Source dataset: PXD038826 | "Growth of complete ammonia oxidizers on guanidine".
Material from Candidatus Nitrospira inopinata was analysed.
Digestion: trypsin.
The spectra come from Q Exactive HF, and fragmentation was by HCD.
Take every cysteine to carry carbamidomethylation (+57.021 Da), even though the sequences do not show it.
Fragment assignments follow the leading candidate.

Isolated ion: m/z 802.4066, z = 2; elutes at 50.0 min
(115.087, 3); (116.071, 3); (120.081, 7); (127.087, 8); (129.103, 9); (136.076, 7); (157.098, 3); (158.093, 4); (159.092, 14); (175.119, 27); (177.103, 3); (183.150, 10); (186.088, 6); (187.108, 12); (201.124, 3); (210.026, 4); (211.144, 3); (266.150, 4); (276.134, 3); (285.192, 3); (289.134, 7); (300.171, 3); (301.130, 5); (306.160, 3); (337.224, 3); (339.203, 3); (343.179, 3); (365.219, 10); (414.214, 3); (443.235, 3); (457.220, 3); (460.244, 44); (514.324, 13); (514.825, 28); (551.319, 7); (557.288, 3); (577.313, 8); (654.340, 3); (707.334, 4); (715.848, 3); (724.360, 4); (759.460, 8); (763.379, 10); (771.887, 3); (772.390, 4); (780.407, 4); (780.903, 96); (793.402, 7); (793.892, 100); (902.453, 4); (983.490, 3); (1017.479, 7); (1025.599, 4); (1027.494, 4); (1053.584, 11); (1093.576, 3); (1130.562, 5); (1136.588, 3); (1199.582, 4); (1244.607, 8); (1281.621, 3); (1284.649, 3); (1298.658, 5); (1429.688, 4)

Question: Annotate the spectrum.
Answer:
a1 129.10
b1 157.10
y1-NH3 158.09
imm. W 159.09
y1 175.12
y2-NH3 289.13
WN internal 301.13
y2 306.16
b2 343.18
WNI internal 414.21
b3 457.22
y8++ 460.24
y5 577.31
y12-NH3++ 715.85
y12++ 724.36
y7 763.38
parent-H2O++ 793.40
parent-NH3++ 793.89
y8-NH3 902.45
y9-NH3 1017.48
b8 1027.49
y10-NH3 1130.56
b10 1199.58
y11-NH3 1244.61
b11-NH3 1281.62
b11 1298.66
b12 1429.69

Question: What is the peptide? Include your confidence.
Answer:
* [+43.0058]-LWNIDRGETAVMR (90%)

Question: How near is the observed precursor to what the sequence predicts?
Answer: m/z (calc) = 802.4041; error = +3.1 ppm.